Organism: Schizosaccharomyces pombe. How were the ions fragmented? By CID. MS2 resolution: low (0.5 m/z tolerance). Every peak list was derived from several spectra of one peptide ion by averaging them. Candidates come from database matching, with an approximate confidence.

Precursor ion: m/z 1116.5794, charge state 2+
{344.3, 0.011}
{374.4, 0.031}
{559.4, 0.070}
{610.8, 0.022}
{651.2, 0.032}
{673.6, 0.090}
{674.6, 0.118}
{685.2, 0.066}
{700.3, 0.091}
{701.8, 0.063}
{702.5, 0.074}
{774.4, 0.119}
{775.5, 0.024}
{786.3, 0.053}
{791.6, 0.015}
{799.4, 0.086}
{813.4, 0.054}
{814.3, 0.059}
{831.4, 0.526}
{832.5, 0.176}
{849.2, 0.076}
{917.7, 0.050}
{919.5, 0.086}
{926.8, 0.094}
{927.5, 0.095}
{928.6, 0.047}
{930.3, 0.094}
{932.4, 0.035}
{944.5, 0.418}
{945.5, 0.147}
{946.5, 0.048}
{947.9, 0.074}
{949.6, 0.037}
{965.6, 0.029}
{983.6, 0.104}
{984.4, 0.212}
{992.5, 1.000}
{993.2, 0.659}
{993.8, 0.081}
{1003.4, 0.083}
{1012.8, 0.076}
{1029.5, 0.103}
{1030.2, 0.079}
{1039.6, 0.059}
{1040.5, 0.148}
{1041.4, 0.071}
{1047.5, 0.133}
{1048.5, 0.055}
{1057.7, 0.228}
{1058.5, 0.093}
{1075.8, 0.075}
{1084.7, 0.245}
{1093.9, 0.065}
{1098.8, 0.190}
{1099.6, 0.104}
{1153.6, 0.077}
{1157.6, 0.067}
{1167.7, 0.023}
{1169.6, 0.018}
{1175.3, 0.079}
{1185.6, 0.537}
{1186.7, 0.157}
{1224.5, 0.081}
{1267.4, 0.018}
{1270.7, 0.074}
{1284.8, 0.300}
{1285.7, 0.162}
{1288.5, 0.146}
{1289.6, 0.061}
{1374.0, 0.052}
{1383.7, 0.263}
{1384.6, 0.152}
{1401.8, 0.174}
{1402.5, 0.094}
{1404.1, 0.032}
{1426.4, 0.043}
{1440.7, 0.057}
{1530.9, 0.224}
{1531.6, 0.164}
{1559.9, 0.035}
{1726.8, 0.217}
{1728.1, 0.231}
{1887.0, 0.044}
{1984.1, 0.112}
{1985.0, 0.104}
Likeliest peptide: TM[Oxidation]PC[Carbamidomethyl]PVFVVGAIIGTNGQNLK [high]
Mods: oxidation on M2 and carbamidomethylation on C4
Elemental formula: C98H162N26O29S2
Calculated mass: 2231.1442 Da
Intensity explained: 64%
Source protein: Vigilin 1 (vgl1, O59810)
Protein positions: 240-260
Species: Schizosaccharomyces pombe
Order not fixed by the main ion series: T1-M2, P5-V6, G10-A11, G17-Q18, N19-K21
Interpreted peaks: {"374.4": "y3", "559.4": "y5", "673.6": "y6", "774.4": "y7", "831.4": "y8", "944.5": "y9", "1057.7": "y10", "1185.6": "y12", "1284.8": "y13", "1530.9": "y15", "1726.8": "y17", "1887.0": "y18", "1984.1": "y19", "992.5": "y19++", "702.5": "b6", "849.2": "b7", "1047.5": "b9", "1288.5": "b12", "1401.8": "b13", "1559.9": "b15", "813.4": "y8-H2O", "814.3": "y8-NH3", "927.5": "y9-NH3", "1039.6": "y10-H2O", "1040.5": "y10-NH3", "1167.7": "y12-H2O", "983.6": "y19-H2O++", "930.3": "b8-H2O", "1029.5": "b9-H2O", "1157.6": "b11-H2O", "1270.7": "b12-H2O", "1440.7": "b14-H2O", "1383.7": "y14 or b13-H2O", "775.5": "y7 isotope", "832.5": "y8 isotope", "928.6": "y9-NH3 isotope", "945.5": "y9 isotope", "1041.4": "y10-NH3 isotope", "1048.5": "b9 isotope", "1058.5": "y10 isotope", "1186.7": "y12 isotope", "1285.7": "y13 isotope", "1289.6": "b12 isotope", "1985.0": "y19 isotope"}